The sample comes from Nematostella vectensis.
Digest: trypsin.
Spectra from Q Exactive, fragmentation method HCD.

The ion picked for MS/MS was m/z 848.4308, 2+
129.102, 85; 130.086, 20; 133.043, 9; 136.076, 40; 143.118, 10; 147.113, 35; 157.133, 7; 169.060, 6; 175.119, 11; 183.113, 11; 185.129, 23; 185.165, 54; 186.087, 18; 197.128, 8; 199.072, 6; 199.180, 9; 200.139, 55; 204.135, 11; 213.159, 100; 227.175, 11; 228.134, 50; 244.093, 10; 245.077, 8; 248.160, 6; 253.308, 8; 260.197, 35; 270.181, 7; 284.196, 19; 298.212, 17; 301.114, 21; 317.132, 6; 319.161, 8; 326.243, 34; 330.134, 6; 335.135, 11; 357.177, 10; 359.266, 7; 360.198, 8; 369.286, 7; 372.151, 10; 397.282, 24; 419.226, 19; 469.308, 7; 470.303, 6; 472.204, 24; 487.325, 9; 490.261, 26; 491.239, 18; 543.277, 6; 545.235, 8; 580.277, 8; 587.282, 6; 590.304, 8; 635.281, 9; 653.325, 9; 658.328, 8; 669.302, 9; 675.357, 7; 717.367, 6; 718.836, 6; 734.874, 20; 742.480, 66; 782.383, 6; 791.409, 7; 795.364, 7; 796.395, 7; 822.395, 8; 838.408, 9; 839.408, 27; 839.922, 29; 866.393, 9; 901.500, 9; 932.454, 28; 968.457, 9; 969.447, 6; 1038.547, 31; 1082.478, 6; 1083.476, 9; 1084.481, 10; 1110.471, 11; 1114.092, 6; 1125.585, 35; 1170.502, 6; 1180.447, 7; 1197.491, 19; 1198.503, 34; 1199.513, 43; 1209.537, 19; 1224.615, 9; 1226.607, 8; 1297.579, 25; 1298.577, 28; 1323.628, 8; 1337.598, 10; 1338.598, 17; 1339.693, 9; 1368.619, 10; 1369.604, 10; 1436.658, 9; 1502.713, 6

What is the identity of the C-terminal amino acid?
K (lysine).

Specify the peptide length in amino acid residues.
15 amino acid residues.

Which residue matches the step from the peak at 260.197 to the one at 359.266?
The match is valine (V): gap 99.069, residue mass 99.068.

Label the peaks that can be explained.
147.113 (y1), 260.197 (y2), 359.266 (y3), 487.325 (y4), 901.500 (y8), 1125.585 (y10), 1339.693 (y12), 734.874 (y13++), 791.409 (y14++), 228.134 (b2), 357.177 (b3), 472.204 (b4), 795.364 (b7), 1110.471 (b10), 1209.537 (b11), 1337.598 (b12), 669.302 (b12++), 1436.658 (b13), 718.836 (b13++), 129.102 (y1-H2O), 130.086 (y1-NH3), 200.139 (a2), 1082.478 (a10), 839.922 (precursor-NH3++)

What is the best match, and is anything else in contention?
NLEDVSHEDAVQVLK [99%]